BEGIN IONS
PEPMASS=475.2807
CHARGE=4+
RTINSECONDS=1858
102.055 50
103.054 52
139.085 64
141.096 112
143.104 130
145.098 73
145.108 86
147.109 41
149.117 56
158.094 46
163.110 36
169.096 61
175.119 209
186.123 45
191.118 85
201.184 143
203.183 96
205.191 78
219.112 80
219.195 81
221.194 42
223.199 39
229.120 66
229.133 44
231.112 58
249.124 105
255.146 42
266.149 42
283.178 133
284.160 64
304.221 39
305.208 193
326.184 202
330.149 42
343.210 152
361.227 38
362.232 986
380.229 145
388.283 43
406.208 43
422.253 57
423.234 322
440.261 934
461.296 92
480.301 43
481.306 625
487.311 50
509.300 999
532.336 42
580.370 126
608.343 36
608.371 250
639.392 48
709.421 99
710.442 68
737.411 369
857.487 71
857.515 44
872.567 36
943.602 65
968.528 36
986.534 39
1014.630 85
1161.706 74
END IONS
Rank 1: [iTRAQ8plex]-GFVEFAAK[iTRAQ8plex]PPAR
Confidence: near certain, 99%
Modifications: an iTRAQ 8-plex tag on the N-terminus and an iTRAQ 8-plex tag on K8; Formula: C75[13C]14H140N22[15N]2O21; Bond coverage: 10 of 11; From protein: Paraspeckle component 1 (PSPC1, A0ABI7ZLU1); Organism: Felis catus; Observed mass: 1897.094 Da; Residues whose order the peaks leave open: P10-A11
Marked peaks:
509.300 b2
362.232 b1
440.261 y4
481.306 a2
737.411 b4
423.234 y4-NH3
608.371 b3
175.119 y1
326.184 y3-NH3
343.210 y3
580.370 a3
709.421 a4
191.118 int. FA-CO
1014.630 y7
219.112 int. FA
1161.706 y8
229.120 int. VE
943.602 y6
169.096 int. PA
422.253 y4-H2O
102.055 imm(E)
158.094 y1-NH3
229.133 y2-NH3
266.149 int. PPA
872.567 y5

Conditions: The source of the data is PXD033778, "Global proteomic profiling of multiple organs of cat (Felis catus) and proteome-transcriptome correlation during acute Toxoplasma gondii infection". The sample derives from Felis catus. Sample details: time: 7 days post-infection. Peptides were produced with trypsin as the protease. The peptides were measured on TripleTOF 5600.